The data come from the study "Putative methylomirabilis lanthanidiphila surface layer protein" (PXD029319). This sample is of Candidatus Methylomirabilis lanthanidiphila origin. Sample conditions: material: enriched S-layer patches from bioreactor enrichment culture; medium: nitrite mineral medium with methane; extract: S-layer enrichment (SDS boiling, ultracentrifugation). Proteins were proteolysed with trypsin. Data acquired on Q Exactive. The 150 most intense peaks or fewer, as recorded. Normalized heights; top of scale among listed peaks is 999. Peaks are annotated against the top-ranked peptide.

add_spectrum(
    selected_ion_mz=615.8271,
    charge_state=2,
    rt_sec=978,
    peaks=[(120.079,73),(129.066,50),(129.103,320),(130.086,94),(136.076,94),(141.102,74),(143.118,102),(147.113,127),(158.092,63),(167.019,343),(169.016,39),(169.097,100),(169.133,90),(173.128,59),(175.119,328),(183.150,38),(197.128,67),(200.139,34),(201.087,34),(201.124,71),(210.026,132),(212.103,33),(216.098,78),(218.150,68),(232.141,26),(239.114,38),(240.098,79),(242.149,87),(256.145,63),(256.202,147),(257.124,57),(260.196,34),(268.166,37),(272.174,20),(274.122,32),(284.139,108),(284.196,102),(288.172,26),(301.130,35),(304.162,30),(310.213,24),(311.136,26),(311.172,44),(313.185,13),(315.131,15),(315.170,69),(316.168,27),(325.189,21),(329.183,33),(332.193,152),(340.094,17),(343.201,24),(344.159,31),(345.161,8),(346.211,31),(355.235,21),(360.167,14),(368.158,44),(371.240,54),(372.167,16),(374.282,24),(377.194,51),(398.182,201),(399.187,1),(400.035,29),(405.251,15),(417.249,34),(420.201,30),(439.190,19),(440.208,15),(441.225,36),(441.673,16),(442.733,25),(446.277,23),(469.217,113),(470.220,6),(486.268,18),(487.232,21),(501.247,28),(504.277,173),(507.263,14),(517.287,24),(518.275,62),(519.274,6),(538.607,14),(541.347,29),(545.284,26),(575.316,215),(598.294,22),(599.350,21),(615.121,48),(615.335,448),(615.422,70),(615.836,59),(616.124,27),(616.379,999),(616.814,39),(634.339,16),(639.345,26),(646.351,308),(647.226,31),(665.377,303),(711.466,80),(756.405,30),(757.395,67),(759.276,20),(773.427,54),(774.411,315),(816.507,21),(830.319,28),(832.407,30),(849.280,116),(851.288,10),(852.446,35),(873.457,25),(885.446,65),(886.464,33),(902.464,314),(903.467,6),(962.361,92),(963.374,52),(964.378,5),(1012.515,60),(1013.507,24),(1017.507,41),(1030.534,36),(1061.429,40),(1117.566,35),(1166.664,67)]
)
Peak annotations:
- 175.119: y1
- 304.162: y2
- 417.249: y3
- 504.277: y4
- 575.316: y5
- 646.351: y6
- 774.411: y7
- 902.464: y8
- 1030.534: y9
- 1117.566: y10
- 201.124: b2
- 329.183: b3
- 158.092: y1-17
- 486.268: y4-18
- 315.170: y6-17^2+
- 756.405: y7-18
- 757.395: y7-17
- 885.446: y8-17
- 442.733: y8-18^2+
- 1012.515: y9-18
- 507.263: y9-17^2+
- 311.172: b3-18
- 440.208: b4-17
- 173.128: a2
- 343.201: internal AASL
- 344.159: internal SQQ
- 345.161: internal SQQ M+1
- 903.467: y8 M+1
Plausible peptides:
- LSQQQAASLER 99%
Calculated monoisotopic mass: 1229.6364 Da | Precursor mass error: +2.6 ppm | Share of listed intensity explained: 26% | Bonds covered: 10 of 10 | From protein: Ammonia monooxygenase (MELA_02442, A0A564ZNC4) | Organism: Candidatus Methylomirabilis